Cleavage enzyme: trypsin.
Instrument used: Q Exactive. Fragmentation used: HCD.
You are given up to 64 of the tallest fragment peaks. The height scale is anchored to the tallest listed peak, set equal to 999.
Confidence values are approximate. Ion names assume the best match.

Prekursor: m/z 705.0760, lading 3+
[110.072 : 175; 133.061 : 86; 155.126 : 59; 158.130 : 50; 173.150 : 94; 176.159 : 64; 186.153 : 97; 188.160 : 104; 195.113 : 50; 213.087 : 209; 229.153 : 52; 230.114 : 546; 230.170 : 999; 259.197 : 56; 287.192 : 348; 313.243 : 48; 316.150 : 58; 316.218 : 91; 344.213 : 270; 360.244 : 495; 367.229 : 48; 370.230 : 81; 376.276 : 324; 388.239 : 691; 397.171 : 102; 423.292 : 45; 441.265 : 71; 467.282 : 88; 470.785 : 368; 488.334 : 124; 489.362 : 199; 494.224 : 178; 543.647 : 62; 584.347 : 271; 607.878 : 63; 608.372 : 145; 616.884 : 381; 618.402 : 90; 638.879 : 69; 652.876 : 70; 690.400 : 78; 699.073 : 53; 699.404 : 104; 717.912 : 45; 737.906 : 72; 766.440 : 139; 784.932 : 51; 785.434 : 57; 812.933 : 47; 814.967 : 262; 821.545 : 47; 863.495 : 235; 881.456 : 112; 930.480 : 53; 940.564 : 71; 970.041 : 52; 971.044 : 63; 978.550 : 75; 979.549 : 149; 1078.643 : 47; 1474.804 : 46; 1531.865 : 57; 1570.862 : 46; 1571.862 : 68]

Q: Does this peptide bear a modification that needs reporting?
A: Yes. Present: a TMT 6/10/11-plex tag on the N-terminus, a TMT 6/10/11-plex tag on K10 and a TMT 6/10/11-plex tag on K13.

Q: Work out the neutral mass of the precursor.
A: First m/z − 1.00728, then × 3: 2112.206 Da.

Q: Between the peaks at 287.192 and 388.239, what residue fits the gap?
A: Observed 101.047, residue mass 101.048, matched to threonine (T).

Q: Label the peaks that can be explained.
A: 230.17 is tag ion, 388.24 is b(2)+, 360.24 is a(2)+, 616.88 is y(6)++, 287.19 is b(1)+, 376.28 is y(1)+, 814.97 is y(10)++, 863.50 is y(11)++, 489.36 is y(2)+, 494.22 is internal-PPPSD, 608.37 is y(6)-NH3++, 488.33 is y(4)++, 881.46 is b(7)+, 699.40 is precursor-NH3+++, 397.17 is internal-PPSD, 618.40 is y(3)+, 467.28 is b(3)-H2O+, 370.23 is b(2)-H2O+, 607.88 is y(6)-H2O++, 543.65 is y(10)+++, 1531.87 is y(9)+, 259.20 is a(1)+, 699.07 is precursor-H2O+++, 195.11 is internal-PP, 812.93 is b(11)++, 717.91 is y(8)++

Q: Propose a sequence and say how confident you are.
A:
1. [TMT6plex]-GTPPPSDQEK[TMT6plex]ELK[TMT6plex], 99%